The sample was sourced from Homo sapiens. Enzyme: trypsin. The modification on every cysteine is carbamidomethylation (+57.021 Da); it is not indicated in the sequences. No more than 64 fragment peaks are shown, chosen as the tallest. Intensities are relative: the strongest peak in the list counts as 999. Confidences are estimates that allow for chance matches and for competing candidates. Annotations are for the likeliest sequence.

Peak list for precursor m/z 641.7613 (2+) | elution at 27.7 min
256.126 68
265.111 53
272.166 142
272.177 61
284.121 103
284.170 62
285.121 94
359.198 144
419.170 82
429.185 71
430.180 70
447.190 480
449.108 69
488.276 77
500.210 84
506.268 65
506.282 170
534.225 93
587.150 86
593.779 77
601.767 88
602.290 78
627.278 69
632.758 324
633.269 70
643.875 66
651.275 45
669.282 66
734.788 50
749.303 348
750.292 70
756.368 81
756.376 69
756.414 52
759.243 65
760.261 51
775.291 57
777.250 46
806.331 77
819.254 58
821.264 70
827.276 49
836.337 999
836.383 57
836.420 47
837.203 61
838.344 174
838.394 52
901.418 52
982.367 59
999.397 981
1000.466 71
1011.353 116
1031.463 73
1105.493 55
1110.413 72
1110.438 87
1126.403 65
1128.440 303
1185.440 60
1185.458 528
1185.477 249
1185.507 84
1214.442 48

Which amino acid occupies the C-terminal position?
R, arginine.

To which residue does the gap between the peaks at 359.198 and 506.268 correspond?
Between the peaks lies a gap of 147.070, matching phenylalanine (F), for which the residue mass is 147.068.

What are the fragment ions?
359.198 (y3), 506.268 (y4), 749.303 (y5), 836.337 (y6), 999.397 (y7), 500.210 (y7^2), 1128.440 (y8), 1185.458 (y9), 284.121 (b3), 447.190 (b4), 534.225 (b5), 777.250 (b6), 1011.353 (b8), 982.367 (y7-NH3), 1110.438 (y8-H2O), 429.185 (b4-H2O), 759.243 (b6-H2O), 256.126 (a3), 632.758 (precursor-H2O^2)

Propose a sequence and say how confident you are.
  PGEYSY[Phospho]FSPR (confidence 0.99)

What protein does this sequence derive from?
Condensin complex subunit 2 (NCAPH, Q15003), residues 425 to 434.

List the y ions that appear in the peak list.
y3, y4, y5, y6, y7, y8 and y9.

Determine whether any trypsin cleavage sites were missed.
Count: 0.